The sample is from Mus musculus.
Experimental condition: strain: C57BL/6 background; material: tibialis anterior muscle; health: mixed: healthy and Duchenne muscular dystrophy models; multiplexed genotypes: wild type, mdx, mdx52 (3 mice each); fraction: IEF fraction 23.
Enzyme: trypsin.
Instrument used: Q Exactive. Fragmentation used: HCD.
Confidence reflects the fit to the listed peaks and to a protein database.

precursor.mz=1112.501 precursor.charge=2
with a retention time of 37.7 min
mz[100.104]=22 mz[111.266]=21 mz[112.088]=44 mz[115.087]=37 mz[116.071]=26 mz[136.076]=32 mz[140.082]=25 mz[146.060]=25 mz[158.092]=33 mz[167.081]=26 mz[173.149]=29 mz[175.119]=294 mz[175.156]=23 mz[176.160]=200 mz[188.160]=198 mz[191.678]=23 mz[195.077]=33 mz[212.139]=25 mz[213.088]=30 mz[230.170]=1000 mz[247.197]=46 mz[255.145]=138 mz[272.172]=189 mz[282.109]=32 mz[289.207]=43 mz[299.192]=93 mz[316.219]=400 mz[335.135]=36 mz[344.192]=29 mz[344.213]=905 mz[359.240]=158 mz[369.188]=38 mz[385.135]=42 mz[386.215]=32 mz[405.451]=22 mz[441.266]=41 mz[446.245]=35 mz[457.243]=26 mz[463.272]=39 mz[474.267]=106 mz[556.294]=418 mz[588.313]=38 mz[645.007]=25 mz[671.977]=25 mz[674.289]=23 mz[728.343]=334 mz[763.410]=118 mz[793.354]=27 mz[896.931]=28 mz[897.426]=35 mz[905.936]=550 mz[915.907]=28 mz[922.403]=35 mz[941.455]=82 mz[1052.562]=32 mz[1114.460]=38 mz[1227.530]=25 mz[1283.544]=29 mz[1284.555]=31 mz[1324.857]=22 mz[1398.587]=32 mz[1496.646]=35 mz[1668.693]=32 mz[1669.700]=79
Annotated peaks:
y1 +R: 175.119
y2 +P: 272.172
y3 +N: 386.215
y5 +TT: 588.313
y10: 1283.544
y12 +VN: 1496.646
y14 +GD: 1668.693
b1 +(+229.16)-N: 344.213
b2 +P: 441.266
b3 +D: 556.294
b5 +GD: 728.343
b7 +VN: 941.455
y1-NH3: 158.092
y2-NH3: 255.145
y3-NH3: 369.188
a1: 316.219
internal-PD: 213.088
internal-PDGD: 385.135
imm R-NH3: 112.088
imm Y: 136.076
whole tag: 230.170
y10 isotope: 1284.555
Assignment: (+229.16)-NPDGDVNGPW(+31.99)C(+57.02)YTTNPR
Confidence: highly likely, 85%
Modified residues: a TMT 6/10/11-plex tag on the N-terminus, dioxidation on W10 and carbamidomethylation on C11; Calculated monoisotopic mass: 2222.9854 Da; Share of listed intensity explained: 63%; Cleavages seen: 9 of 16; Source protein: Plasminogen (Plg, P20918); Residues: 533-549; Precursor neutral mass: 2222.987 Da